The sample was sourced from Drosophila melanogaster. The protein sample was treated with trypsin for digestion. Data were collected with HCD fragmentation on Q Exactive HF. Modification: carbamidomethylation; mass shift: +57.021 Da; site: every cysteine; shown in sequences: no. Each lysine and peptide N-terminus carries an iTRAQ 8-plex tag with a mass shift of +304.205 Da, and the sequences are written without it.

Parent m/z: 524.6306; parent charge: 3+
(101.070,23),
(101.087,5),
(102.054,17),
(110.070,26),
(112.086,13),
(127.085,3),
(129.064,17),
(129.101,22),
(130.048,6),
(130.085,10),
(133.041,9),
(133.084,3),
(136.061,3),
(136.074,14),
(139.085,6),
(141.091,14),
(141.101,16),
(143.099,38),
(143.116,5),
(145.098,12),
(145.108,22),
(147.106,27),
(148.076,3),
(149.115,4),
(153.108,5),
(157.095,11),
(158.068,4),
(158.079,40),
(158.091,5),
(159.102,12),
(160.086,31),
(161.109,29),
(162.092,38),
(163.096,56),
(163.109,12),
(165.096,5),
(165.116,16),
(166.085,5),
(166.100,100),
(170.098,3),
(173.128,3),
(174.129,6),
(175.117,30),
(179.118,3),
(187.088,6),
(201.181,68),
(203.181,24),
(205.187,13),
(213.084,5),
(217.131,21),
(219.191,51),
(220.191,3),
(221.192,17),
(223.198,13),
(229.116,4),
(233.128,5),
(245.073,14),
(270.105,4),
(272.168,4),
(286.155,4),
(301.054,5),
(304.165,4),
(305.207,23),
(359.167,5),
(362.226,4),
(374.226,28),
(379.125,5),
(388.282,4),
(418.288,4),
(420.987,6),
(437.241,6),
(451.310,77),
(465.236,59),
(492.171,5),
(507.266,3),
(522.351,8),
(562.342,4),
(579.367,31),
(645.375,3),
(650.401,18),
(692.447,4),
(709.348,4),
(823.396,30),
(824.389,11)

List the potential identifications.
CPFGGVAGAK
Probability correct: 0.99

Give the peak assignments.
immonium C(cam): 133.041
whole tag: 305.207
a1+: 437.241
y1+: 451.310
b1+: 465.236
y2+: 522.351
y3-NH3+: 562.342
y3+: 579.367
y4+: 650.401
b3+: 709.348
b5+: 823.396

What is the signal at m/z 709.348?
m/z 709.348 is identified as b3+, representing the first 3 residues (CPF), charge 1+.

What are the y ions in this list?
y1, y2, y3 and y4.

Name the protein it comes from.
Hsc70-interacting protein 2 (HIP-R, Q86DS1), residues 60 to 69.

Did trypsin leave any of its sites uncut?
No site was missed.